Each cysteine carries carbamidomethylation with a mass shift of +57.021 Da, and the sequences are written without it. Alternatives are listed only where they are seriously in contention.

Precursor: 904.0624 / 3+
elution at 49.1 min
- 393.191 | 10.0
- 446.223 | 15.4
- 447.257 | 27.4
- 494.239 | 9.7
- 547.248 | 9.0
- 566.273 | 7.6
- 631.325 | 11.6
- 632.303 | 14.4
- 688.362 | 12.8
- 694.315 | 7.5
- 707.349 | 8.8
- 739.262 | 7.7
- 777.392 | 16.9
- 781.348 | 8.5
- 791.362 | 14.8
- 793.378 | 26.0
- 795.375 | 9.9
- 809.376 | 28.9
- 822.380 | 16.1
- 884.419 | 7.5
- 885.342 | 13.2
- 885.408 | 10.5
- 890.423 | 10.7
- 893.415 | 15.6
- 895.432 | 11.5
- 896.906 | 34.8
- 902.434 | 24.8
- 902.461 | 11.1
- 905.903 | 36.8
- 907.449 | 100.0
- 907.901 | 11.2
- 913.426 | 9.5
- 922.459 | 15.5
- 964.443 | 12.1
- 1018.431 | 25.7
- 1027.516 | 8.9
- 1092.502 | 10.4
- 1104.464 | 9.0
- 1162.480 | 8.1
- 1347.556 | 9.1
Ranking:
  QGGDGNEEVSETITAEEAAEQATAM(ox)R, 60%
  other, 40%
Identified fragments:
| m/z | ion |
|---|---|
| 393.191 | y3 |
| 494.239 | y4 |
| 822.380 | y7 |
| 893.415 | y8 |
| 964.443 | y9 |
| 547.248 | y10^2 |

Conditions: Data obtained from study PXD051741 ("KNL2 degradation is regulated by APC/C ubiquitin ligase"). Organism(s): Arabidopsis thaliana. Recorded for this sample: extract: IgG bead affinity purification, in-gel tryptic digest. Proteolysis was carried out with trypsin. The instrument in this experiment was maXis.